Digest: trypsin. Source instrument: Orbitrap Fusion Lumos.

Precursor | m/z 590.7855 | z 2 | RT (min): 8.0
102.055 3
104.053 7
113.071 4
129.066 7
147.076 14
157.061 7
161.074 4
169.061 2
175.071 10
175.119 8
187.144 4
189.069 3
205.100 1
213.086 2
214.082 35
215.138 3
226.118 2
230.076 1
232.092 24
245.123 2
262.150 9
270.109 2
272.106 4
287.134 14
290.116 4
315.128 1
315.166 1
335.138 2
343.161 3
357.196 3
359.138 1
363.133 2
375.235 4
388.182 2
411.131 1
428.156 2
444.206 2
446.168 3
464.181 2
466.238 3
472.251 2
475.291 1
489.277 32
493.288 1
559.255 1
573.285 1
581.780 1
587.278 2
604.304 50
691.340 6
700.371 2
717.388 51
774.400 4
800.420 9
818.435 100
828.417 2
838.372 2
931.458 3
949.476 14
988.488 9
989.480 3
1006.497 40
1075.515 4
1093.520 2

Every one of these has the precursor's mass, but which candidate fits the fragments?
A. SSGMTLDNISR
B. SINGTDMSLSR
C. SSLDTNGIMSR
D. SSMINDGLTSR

The answer is SSGMTLDNISR, option A. The counts of b and y ions that match are 14 for A, 5 for B, 5 for C and 5 for D.

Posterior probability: 99%
Annotation: 104.053 (immonium M), 147.076 (a2), 157.061 (b2-H2O), 161.074 (internal GM-CO), 175.071 (b2), 175.119 (y1), 187.144 (internal TL-CO), 189.069 (internal GM), 214.082 (b3-H2O), 215.138 (internal TL), 230.076 (internal DN), 232.092 (b3), 245.123 (y2-NH3), 262.150 (y2), 272.106 (internal GMT-H2O), 290.116 (internal GMT), 315.166 (internal NIS), 335.138 (a4), 343.161 (internal LDN), 363.133 (b4), 375.235 (y3), 444.206 (internal TLDN), 446.168 (b5-H2O), 464.181 (b5), 466.238 (y8-H2O^2), 472.251 (y4-NH3), 489.277 (y4), 559.255 (b6-H2O), 581.780 (parent-H2O^2), 587.278 (y5-NH3), 604.304 (y5), 717.388 (y6), 800.420 (y7-H2O), 818.435 (y7), 931.458 (y8-H2O), 949.476 (y8), 988.488 (y9-H2O), 989.480 (y9-NH3), 1006.497 (y9), 1075.515 (y10-H2O), 1093.520 (y10)